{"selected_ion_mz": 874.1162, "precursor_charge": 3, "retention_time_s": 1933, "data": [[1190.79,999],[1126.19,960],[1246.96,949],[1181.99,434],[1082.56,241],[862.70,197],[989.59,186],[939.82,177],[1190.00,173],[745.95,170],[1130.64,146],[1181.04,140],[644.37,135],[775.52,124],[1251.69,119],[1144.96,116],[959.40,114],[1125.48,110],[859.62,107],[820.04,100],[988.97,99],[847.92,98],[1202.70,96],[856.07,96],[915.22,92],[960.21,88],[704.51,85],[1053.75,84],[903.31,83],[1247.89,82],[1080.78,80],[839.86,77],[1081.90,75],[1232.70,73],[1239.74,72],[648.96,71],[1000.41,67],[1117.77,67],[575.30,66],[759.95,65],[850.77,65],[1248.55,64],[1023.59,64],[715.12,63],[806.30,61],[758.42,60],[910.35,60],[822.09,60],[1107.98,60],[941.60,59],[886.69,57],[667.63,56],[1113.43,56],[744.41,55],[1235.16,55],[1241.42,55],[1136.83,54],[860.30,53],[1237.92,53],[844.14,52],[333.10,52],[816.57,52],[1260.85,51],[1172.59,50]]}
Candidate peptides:
1) KLESGEVTRPTYENLQAELEGTR (high, 99%)
Chemical formula: C111H182N32O41
Mass error: +4.9 ppm
Backbone bonds with an ion: 13 of 22
Taxon: Trypanosoma brucei
Observed mass: 2619.327 Da
Ion assignments: 333.10 is y3, 575.30 is y5, 704.51 is y6, 775.52 is y7, 903.31 is y8, 1130.64 is y10, 939.82 is y16²⁺, 988.97 is y17²⁺, 1053.75 is y18²⁺, 1125.48 is y20²⁺, 1190.00 is y21²⁺, 1246.96 is y22²⁺, 644.37 is b6, 1000.41 is b9, 745.95 is b13²⁺, 859.62 is b15²⁺, 959.40 is b17²⁺, 1023.59 is b18²⁺, 1144.96 is b20²⁺, 758.42 is y7-NH3

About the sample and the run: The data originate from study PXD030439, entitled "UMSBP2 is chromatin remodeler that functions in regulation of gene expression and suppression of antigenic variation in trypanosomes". The sample is from Trypanosoma brucei. The study examines whether the Trypanosoma brucei zinc-finger protein UMSBP2 acts as a chromatin remodeler. Proteins binding UMSBP2 were captured from cell lysate on an affinity column carrying UMSBP2, eluted with high salt, separated by SDS-PAGE, and gel bands were identified by LC-MS/MS. Sample conditions: material: cell lysate; treatment: affinity pull-down with TbUMSBP2 bait; extract: high-salt eluate, SDS-PAGE gel band, tryptic digest. Proteolysis: trypsin. Acquisition: CID on LTQ Orbitrap. Low-resolution MS/MS; allow 0.5 m/z on fragment masses.